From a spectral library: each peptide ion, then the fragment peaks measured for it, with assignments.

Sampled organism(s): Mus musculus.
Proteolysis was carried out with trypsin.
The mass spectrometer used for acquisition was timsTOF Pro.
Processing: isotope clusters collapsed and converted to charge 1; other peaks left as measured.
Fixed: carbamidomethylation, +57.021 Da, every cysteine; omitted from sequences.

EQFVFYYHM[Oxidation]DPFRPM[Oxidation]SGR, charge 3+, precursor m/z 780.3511
<peaks>
(2339.032,100%) = precursor;
(2321.019,30%);
(2081.933,21%) = y16;
(1835.796,18%) = y14;
(2275.036,14%);
(1688.728,13%) = y13;
(1934.864,12%) = y15;
(1771.797,9%) = y14-CH4SO;
(964.483,7%);
(1525.664,7%) = y12;
(2017.933,6%) = y16-CH4SO;
(2257.019,6%);
(1624.733,6%) = y13-CH4SO;
(2336.211,5%);
(482.245,5%) = y8^2;
(405.176,4%) = b3;
(1870.868,4%) = y15-CH4SO;
(2303.984,3%);
(1362.603,3%) = y11;
(387.164,3%) = b3-H2O;
(2339.219,3%);
(504.246,3%) = b4;
(1462.670,3%);
(486.232,2%) = b4-H2O;
(2210.006,2%) = y17;
(1300.606,2%);
(645.626,2%) = y15^3;
(2343.227,2%);
(1707.804,2%);
(258.108,1%) = b2;
(633.301,1%) = b5-H2O;
(1528.663,1%);
(613.275,1%) = y10^2;
(2239.983,1%);
(2336.748,1%);
(2064.927,1%);
(649.804,1%)
</peaks>
Assignment confidence: confident

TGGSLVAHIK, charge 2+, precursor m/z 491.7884
<peaks>
(567.359,100%) = y5;
(468.289,68%) = y4;
(881.518,59%) = y9;
(824.497,55%) = y8;
(680.445,41%) = y6;
(767.476,32%) = y7;
(622.333,26%);
(397.255,25%) = y3;
(308.170,17%) = VAH internal;
(537.310,14%);
(964.557,12%);
(565.310,11%);
(508.288,10%);
(285.120,9%) = b4-H2O;
(421.257,9%) = LVAH internal;
(678.395,9%);
(412.752,9%) = y8^2;
(594.336,8%);
(388.219,8%) = a5;
(864.512,7%);
(736.413,6%);
(257.120,6%);
(260.196,6%) = y2;
(480.288,6%);
(487.289,6%);
(398.202,6%) = b5-H2O;
(358.210,5%);
(836.455,5%) = b9;
(341.182,5%);
(568.312,5%) = b7-H2O;
(650.390,5%);
(269.161,5%);
(497.271,5%) = b6-H2O;
(735.412,5%);
(549.724,5%);
(755.413,5%);
(416.216,4%) = b5;
(484.322,4%);
(209.102,4%) = AH internal;
(472.220,4%);
(505.265,4%);
(1507.837,4%);
(705.371,4%) = b8-H2O;
(471.464,4%);
(353.187,4%) = b8-H2O^2;
(216.097,4%) = b3;
(251.152,4%);
(597.370,4%);
(371.227,4%) = SLVA internal;
(677.367,4%);
(241.098,4%);
(415.748,3%);
(737.427,3%);
(572.104,3%);
(322.195,3%);
(838.472,3%);
(360.461,3%);
(695.391,3%);
(593.371,3%);
(634.574,3%);
(749.462,3%) = y7-H2O;
(806.483,3%) = y8-H2O;
(335.174,3%);
(863.509,3%) = y9-H2O
</peaks>
Assignment confidence: confident

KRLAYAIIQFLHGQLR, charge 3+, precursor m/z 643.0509
<peaks>
(1927.135,100%) = precursor;
(610.340,36%) = y5;
(816.508,30%) = b7;
(703.423,25%) = b6;
(723.426,23%) = y6;
(998.551,19%) = y8;
(473.282,17%) = y4;
(870.492,17%) = y7;
(1057.647,15%) = b9;
(788.513,15%) = a7;
(929.590,14%) = b8;
(1288.660,10%);
(1204.717,9%) = b10;
(1320.808,8%);
(981.522,7%) = y8-NH3;
(1909.110,6%);
(1433.889,6%);
(1111.636,5%) = y9;
(675.430,5%) = a6;
(305.674,5%) = y5^2;
(1040.504,5%);
(1410.782,4%);
(946.615,4%);
(465.298,4%) = b8^2;
(1075.600,3%);
(1317.803,3%) = b11;
(409.260,3%);
(1753.009,3%) = b15;
(853.466,3%) = y7-NH3;
(1198.681,3%);
(362.215,3%) = y6^2;
(712.378,3%);
(1249.663,3%);
(902.603,2%);
(1928.421,2%);
(586.304,2%);
(718.449,2%);
(1159.700,2%);
(1857.143,2%);
(1454.864,2%) = b12;
(634.358,2%);
(944.557,2%);
(1912.113,2%);
(1269.658,2%);
(1532.955,2%);
(546.322,2%);
(408.756,2%) = b7^2;
(1289.805,2%) = a11;
(641.374,2%);
(901.596,2%) = a8;
(1265.663,2%);
(855.455,2%);
(1627.787,2%);
(685.391,2%);
(343.230,2%);
(1818.014,2%);
(604.390,2%);
(735.435,2%);
(1030.654,2%);
(733.407,2%);
(640.331,2%);
(589.365,2%);
(2171.627,2%);
(831.416,2%)
</peaks>
Assignment confidence: confident